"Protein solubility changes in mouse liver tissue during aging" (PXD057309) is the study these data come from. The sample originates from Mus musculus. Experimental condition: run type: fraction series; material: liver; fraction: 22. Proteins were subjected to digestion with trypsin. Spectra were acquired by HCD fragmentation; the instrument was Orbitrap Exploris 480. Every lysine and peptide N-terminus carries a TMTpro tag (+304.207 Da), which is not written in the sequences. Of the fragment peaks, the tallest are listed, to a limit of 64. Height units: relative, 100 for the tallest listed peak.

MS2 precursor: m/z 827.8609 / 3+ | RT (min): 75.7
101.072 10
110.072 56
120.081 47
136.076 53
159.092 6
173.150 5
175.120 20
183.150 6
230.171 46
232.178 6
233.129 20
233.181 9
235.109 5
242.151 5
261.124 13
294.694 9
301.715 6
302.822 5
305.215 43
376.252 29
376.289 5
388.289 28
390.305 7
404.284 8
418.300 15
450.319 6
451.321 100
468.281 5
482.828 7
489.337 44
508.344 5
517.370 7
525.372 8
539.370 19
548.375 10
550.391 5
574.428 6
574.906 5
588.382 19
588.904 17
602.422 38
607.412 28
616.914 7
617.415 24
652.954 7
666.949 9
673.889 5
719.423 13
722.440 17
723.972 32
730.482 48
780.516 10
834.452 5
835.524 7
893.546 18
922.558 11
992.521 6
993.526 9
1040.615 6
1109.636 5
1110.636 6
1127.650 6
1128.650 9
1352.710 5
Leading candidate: GKLGLVGVNLSLDGVK (confidence 0.99)
Formula: C94[13C]21H200N22[15N]6O30; Explained intensity: 31%; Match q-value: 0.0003; Organism: Mus musculus; Measured neutral mass: 2480.561 Da; Order taken from the database: G1-G4
Assignments: y1 (451.321), y2 (550.391), y3 (607.412), y4 (722.440), y5 (835.524), y6 (922.558), b4++ (482.828), b5++ (539.370), b6++ (588.904), b7++ (617.415), b8++ (666.949), b9++ (723.972), b10++ (780.516), whole tag (305.215)
Looks chimeric with: ALIQYFSPYVSADMHK/3 at m/z 826.79, with b2 (489.337), y2 (588.382), b3 (602.422), y3 (719.423), b4 (730.482), y4 (834.452), b5 (893.546), y6 (992.521), b6 (1040.615), b7 (1127.650)